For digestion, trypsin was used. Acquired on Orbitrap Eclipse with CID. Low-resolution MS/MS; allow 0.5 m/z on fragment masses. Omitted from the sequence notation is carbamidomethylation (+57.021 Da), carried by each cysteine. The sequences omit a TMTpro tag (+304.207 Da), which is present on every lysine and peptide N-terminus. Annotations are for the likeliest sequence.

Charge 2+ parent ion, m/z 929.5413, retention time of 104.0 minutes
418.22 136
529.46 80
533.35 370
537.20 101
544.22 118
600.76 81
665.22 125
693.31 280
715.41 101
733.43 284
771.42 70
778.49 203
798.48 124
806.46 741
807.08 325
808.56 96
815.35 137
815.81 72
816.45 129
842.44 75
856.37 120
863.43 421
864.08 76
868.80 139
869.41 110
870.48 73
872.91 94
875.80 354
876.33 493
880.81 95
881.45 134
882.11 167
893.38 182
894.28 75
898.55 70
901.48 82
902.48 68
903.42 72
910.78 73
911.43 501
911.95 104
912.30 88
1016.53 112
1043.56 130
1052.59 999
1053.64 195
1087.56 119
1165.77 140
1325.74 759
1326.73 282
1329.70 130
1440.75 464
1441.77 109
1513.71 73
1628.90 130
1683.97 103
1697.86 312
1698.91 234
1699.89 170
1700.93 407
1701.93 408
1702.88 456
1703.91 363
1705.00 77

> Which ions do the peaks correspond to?
529.46 = y5, 771.42 = y7, 842.44 = y8, 1052.59 = y10, 1165.77 = y11, 1325.74 = y12, 1440.75 = y13, 418.22 = b1, 533.35 = b2, 693.31 = b3, 806.46 = b4, 903.42 = b5, 1016.53 = b6, 1087.56 = b7, 1329.70 = b9, 1513.71 = b11, 1683.97 = b13, 665.22 = a3, 778.49 = a4, 1053.64 = y10 isotope, 1326.73 = y12 isotope, 1441.77 = y13 isotope

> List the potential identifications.
LDCIPLALELAAVR
P(correct): 0.99
Also possible: none in contention

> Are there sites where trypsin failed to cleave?
Zero missed sites.

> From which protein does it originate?
Adenylyl cyclase class-3 (KY5_3165c, A0A291Q9N2), residues 202 to 215.

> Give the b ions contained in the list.
b1, b2, b3, b4, b5, b6, b7, b9, b11 and b13.